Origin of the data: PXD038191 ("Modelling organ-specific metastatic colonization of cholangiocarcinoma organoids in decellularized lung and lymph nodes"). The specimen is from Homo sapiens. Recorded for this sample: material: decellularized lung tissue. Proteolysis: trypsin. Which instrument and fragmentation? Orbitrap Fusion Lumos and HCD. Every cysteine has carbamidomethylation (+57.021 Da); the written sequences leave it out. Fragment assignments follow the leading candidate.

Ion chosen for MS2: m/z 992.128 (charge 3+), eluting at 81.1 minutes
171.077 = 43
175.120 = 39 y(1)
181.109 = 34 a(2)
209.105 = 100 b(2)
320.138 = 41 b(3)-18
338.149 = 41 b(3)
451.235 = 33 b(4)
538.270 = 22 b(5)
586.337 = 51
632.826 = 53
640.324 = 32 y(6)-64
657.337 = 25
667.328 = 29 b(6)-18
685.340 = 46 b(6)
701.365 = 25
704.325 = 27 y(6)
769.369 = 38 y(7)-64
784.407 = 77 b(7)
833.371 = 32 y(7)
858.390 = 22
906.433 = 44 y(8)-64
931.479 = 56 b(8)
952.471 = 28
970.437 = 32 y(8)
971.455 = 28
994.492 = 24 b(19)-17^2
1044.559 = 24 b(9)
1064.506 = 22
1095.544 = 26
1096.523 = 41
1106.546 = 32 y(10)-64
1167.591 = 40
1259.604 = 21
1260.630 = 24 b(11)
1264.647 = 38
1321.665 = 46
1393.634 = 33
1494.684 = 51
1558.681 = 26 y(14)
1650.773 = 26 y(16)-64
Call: HAELSFVFLTDGVTGN(+0.98)DSLHESAHSM(+15.99)R (40%); or something unlisted (60%)